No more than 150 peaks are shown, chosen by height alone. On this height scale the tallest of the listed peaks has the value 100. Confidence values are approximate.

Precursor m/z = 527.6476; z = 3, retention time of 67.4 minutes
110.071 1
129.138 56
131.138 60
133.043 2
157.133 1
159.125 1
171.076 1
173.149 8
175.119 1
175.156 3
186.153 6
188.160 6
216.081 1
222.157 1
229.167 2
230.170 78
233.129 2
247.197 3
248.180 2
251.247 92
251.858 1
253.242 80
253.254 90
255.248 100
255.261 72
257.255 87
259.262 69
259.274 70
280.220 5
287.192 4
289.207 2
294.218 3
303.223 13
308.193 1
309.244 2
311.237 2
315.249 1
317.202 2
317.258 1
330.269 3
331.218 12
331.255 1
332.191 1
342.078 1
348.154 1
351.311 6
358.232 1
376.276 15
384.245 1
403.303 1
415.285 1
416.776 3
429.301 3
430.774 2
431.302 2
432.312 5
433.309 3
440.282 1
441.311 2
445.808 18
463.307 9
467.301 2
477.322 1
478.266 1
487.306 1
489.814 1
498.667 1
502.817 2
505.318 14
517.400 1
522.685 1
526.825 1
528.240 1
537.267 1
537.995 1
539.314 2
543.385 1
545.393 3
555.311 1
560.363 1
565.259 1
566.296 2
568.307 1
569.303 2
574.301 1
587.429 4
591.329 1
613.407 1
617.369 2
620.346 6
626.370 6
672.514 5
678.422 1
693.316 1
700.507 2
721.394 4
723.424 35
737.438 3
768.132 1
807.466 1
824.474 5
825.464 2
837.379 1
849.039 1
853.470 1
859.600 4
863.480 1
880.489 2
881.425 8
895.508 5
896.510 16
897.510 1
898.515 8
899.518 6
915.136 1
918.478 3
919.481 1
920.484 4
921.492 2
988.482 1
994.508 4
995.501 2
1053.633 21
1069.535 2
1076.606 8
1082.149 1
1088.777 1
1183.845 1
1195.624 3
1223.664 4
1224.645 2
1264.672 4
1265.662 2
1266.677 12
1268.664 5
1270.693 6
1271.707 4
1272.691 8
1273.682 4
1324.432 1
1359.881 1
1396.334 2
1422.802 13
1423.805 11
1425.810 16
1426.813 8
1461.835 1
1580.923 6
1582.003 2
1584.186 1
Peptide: (tmt)-K(tmt)LC(cam)TDEK(tmt) - 0.90
Elemental formula: C60[13C]12H124N13[15N]3O20S
Mass error: -0.2 ppm
Matched intensity: 20%
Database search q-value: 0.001
Measured neutral mass: 1579.921 Da
Peak identities: 129.138 reporter ion, 131.138 reporter ion, 133.043 immonium C(cam), 230.170 whole tag, 294.218 b1^2+, 376.276 y1, 430.774 b3^2+, 487.306 y2-H2O, 505.318 y2, 587.429 b1, 620.346 y3, 672.514 a2, 700.507 b2, 721.394 y4, 881.425 y5, 994.508 y6, 1580.923 parent

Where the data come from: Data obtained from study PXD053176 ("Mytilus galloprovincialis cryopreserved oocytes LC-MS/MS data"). organism=Mytilus galloprovincialis. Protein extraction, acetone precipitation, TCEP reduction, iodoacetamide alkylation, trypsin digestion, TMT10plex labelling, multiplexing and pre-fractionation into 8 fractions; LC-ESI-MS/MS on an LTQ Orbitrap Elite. The sample was digested using trypsin. Acquisition was done on LTQ Orbitrap Elite.